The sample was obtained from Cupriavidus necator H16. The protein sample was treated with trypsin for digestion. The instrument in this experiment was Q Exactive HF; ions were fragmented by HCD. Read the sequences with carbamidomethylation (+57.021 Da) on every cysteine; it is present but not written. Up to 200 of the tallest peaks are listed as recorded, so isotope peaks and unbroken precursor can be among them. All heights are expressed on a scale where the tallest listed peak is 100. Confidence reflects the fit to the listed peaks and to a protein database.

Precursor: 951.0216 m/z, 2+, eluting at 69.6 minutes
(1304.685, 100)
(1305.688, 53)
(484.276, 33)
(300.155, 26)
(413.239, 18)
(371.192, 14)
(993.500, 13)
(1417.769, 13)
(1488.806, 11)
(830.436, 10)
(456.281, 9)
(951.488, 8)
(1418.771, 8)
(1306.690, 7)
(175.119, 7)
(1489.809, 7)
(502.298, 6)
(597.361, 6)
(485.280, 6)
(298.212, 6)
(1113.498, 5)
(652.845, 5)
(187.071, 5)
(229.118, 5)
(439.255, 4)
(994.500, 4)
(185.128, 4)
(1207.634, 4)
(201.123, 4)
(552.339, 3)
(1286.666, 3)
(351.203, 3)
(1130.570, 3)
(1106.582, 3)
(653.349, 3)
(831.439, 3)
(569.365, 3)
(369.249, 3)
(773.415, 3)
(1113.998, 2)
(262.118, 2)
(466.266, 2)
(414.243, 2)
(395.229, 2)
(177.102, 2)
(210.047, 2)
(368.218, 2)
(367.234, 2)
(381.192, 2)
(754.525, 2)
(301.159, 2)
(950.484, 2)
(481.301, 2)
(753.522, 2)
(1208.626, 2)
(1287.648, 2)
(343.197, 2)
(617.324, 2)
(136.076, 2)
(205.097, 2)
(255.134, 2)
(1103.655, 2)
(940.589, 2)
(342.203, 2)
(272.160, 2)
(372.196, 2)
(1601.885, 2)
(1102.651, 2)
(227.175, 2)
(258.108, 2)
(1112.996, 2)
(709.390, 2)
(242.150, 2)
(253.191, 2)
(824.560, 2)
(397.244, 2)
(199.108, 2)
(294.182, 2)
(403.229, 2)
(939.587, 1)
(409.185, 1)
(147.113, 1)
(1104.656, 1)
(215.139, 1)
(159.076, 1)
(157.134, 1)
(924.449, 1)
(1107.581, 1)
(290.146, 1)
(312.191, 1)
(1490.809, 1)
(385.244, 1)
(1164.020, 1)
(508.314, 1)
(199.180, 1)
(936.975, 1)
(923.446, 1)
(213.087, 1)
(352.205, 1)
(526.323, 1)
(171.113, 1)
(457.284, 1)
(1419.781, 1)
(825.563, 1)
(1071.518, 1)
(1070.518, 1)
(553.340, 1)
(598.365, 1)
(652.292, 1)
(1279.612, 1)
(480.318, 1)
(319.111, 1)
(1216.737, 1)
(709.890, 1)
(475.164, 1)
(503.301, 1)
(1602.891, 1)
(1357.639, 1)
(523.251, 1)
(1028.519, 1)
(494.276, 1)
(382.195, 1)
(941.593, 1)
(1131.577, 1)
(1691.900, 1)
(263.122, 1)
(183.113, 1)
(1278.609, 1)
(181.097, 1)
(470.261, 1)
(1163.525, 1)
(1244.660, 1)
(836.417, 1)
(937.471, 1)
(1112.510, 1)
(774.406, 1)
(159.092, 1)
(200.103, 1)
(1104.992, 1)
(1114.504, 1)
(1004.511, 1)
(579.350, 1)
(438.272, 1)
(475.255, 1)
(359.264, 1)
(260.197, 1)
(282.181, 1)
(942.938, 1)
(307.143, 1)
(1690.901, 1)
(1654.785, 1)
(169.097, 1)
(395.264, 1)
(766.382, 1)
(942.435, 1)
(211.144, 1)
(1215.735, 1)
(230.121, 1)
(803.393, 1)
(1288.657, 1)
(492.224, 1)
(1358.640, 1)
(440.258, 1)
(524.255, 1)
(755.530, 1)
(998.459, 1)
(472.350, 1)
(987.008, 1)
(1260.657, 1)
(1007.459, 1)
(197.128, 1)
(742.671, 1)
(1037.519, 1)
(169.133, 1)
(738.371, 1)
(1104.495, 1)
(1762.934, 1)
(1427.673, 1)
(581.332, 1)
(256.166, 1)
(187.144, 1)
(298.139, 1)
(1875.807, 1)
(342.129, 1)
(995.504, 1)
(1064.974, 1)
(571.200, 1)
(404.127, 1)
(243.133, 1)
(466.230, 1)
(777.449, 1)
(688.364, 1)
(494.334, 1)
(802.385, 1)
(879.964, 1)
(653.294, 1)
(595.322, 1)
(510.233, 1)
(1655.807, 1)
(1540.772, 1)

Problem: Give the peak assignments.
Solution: 175.119 -> y1 +R; 290.146 -> y2 +D; 403.229 -> y3 +I; 502.298 -> y4 +V; 617.324 -> y5 +D; 773.415 -> y7 +GV; 830.436 -> y8 +G; 993.500 -> y9 +Y; 1106.582 -> y10 +L; 1207.634 -> y11 +T; 1304.685 -> y12 +P; 652.845 -> y12^2+; 1417.769 -> y13 +L; 709.390 -> y13^2+; 1488.806 -> y14 +A; 1601.885 -> y15 +L; 187.071 -> b2 +DA; 300.155 -> b3 +L; 413.239 -> b4 +L; 484.276 -> b5 +A; 597.361 -> b6 +L; 1286.666 -> y12-H2O; 1287.648 -> y12-NH3; 395.229 -> b4-H2O; 466.266 -> b5-H2O; 579.350 -> b6-H2O; 777.449 -> b8-H2O; 159.076 -> a2; 272.160 -> a3; 385.244 -> a4; 456.281 -> a5; 569.365 -> a6; 157.134 -> int. AL-CO; 171.113 -> int. PT-CO; 181.097 -> int. PT-H2O; 185.128 -> int. AL; 187.144 -> int. TL-CO; 197.128 -> int. TL-H2O; 199.108 -> int. PT; 199.180 -> int. LL-CO; 201.123 -> int. ID-CO; 211.144 -> int. LP; 215.139 -> int. TL; 227.175 -> int. LL; 229.118 -> int. ID; 282.181 -> int. ALP; 294.182 -> int. LPT-H2O; 298.212 -> int. ALL; 312.191 -> int. LPT; 369.249 -> int. ALLA; 371.192 -> int. GVDV; 395.264 -> int. LALP; 475.255 -> int. PTLY; 136.076 -> imm. Y; 230.121 -> int. ID 13C; 301.159 -> b3 13C; 372.196 -> int. GVDV 13C; 414.243 -> b4 13C; 457.284 -> a5 13C; 485.280 -> b5 13C; 503.301 -> y4 13C; 598.365 -> b6 13C; 653.349 -> y12^2+ 13C; 709.890 -> y13^2+ 13C; 831.439 -> y8 13C; 994.500 -> y9 13C; 995.504 -> y9 13C2; 1107.581 -> y10 13C; 1288.657 -> y12-NH3 13C; 1305.688 -> y12 13C; 1306.690 -> y12 13C2; 1418.771 -> y13 13C; 1419.781 -> y13 13C2; 1489.809 -> y14 13C; 1490.809 -> y14 13C2; 1602.891 -> y15 13C

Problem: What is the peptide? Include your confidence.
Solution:
1. DALLALPTLYGGVDVIDR, 99%

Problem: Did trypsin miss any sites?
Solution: No site was missed.